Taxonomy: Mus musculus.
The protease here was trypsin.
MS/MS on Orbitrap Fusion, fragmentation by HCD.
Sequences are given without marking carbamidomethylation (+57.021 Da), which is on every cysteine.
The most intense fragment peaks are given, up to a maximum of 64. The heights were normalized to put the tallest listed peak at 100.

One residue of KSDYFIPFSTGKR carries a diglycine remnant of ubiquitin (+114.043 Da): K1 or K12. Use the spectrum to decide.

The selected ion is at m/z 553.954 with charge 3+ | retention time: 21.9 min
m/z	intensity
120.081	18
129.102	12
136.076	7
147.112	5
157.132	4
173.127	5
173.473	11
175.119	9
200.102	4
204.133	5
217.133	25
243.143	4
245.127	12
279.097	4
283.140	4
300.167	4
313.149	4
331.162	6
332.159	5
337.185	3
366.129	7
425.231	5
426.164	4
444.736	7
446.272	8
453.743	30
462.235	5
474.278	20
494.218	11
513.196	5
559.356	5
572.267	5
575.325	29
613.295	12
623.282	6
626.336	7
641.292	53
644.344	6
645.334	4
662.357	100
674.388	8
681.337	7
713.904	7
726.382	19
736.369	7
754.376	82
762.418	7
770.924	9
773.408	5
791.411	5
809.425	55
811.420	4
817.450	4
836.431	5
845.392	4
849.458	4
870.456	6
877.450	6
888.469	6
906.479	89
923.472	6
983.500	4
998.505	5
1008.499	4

K12, not K1, is consistent with y5 at 662.357, b6 at 754.376 and y7 at 906.479. The site is K12: KSDYFIPFSTGK(gg)R.

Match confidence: 0.99
Fragment ions: 120.08: immonium F | 136.08: immonium Y | 175.12: y1 | 217.13: PF-CO internal | 245.13: PF internal | 279.10: DY internal | 300.17: GK(gg) internal | 313.15: b3-H2O | 331.16: b3 | 332.16: PFS internal | 366.13: SDY internal | 426.16: DYF internal | 444.74: y7-H2O++ | 453.74: y7++ | 474.28: y3 | 513.20: SDYF internal | 575.33: y4 | 613.30: b11-H2O++ | 623.28: b5-H2O | 641.29: b5 | 644.34: y5-H2O | 645.33: y5-NH3 | 662.36: y5 | 726.38: a6 | 736.37: b6-H2O | 754.38: b6 | 791.41: y6-H2O | 809.43: y6 | 888.47: y7-H2O | 906.48: y7 | 998.51: b8